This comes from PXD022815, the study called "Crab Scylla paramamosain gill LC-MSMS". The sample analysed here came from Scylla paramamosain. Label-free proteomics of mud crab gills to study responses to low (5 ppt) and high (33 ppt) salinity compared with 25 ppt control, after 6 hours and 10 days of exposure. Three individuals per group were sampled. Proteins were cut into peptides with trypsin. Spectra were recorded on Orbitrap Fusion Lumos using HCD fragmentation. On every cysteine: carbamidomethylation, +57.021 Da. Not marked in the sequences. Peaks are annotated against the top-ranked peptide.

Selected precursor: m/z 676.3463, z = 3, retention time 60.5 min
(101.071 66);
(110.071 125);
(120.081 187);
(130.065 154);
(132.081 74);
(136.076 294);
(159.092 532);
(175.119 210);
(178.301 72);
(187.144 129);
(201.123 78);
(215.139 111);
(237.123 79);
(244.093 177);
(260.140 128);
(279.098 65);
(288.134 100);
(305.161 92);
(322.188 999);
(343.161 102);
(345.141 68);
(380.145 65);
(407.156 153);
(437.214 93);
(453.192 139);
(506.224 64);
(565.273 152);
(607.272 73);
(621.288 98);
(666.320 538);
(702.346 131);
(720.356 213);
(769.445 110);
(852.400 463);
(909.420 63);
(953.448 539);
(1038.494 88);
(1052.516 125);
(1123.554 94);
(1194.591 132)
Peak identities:
ion	m/z
y1+	175.119
y2+	322.188
y3+	437.214
y4+	565.273
y5+	666.320
y6+	852.400
y7+	953.448
y8+	1052.516
y9+	1123.554
y10+	1194.591
b2+	215.139
b5+	621.288
b6+	720.356
y2-NH3+	305.161
b6-H2O+	702.346
a2+	187.144
int(VT)	201.123
int(DQ)	244.093
int(TW-CO)	260.140
int(YD)	279.098
int(TW)	288.134
int(DQV)	343.161
int(TQD)	345.141
int(TYD)	380.145
int(YDQ)	407.156
int(YDQV)	506.224
immonium Q	101.071
immonium F	120.081
immonium Y	136.076
immonium W	159.092
First choice: LTYDQVIAAVTWTQDFR (99%)
Modified residues: none; Precursor mass error: +0.5 ppm; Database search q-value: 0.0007